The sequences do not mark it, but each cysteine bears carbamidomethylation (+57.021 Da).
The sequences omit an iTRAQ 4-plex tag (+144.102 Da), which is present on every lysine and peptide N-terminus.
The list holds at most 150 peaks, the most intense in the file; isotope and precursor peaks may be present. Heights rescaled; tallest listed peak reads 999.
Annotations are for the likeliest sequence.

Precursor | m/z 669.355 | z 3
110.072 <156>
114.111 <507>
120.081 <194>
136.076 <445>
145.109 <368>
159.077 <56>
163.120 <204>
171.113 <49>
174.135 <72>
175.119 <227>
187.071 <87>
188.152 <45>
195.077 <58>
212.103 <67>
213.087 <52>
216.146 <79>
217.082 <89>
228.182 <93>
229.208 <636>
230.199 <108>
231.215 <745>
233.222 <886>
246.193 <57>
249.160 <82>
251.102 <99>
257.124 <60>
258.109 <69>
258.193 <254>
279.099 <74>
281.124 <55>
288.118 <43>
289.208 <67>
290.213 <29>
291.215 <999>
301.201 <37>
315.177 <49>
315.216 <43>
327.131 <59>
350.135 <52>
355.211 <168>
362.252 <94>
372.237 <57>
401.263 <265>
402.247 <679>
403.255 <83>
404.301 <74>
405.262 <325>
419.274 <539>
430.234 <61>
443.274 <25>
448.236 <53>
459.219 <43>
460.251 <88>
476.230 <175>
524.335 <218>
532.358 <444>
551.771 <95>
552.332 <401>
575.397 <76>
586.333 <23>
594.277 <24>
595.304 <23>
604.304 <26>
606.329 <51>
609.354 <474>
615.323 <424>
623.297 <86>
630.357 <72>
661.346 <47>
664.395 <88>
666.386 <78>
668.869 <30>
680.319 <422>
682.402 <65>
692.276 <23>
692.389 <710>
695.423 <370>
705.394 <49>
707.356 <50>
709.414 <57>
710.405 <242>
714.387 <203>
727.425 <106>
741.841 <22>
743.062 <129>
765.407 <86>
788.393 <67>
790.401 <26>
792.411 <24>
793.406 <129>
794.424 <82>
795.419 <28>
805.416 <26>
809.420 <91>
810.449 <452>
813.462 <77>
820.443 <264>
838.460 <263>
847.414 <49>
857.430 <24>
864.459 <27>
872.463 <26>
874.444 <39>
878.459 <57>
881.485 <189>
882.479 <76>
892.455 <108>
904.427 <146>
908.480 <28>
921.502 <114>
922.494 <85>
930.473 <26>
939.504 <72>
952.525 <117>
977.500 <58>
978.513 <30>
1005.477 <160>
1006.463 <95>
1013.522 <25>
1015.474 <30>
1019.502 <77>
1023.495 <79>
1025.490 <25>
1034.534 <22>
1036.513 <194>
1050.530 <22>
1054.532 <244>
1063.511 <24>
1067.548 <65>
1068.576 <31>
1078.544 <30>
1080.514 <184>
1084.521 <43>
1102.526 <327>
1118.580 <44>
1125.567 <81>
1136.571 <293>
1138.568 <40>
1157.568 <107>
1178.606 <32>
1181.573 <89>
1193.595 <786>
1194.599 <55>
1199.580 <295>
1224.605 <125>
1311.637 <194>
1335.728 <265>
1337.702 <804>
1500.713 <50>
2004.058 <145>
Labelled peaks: y1 (291.215), y2 (419.274), y3 (532.358), y4 (695.423), y5 (810.449), y6 (881.485), y7 (952.525), y8 (1067.548), b1 (258.193), b2 (405.262), b3 (552.332), b4 (609.354), b5 (710.405), b6 (838.460), b7 (939.504), b8 (1054.532), b9 (1125.567), b11 (1311.637), y2-18 (401.263), y2-17 (402.247), y6-17 (864.459), y8-17 (1050.530), b5-18 (692.389), b6-18 (820.443), b7-18 (921.502), b8-18 (1036.513), b10-18 (1178.606), a1 (230.199), a3 (524.335), a5 (682.402), int GT (159.077), int N(deam)A (187.071), int TN(deam) (217.082), int DY-28 (251.102), int N(deam)AA (258.109), int DY (279.099), int TN(deam)A (288.118), int ADY (350.135), imm. F (120.081), imm. Y (136.076), cleaved tag (145.109), reporter (114.111), y2-17+i (403.255)
Best candidate: LFFGTQTN(deam)AADYIQK
Certainty: 99%
Mods: deamidation on N8
Elemental formula: C87[13C]6H140N20[15N]2O27
Calculated monoisotopic mass: 2005.0400 Da
From protein: Transcription antitermination protein NusB (nusB, Q5F9Y0)
Residues: 50-64
Organism: Neisseria gonorrhoeae
Observed mass: 2005.043 Da
Residues the ladder does not order: none

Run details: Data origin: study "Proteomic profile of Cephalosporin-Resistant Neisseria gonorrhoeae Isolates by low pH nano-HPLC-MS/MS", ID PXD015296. In terms of species, the sample is from Neisseria gonorrhoeae. Recorded for this sample: material: cells; medium: GC agar; time: 20 h growth; extract: whole-cell lysate, tryptic peptides; itraq channels: reference strain ATCC 49226 (114) and three cephalosporin-resistant clinical isolates (115, 116, 117). For digestion, trypsin was used. Instrument used: Q Exactive.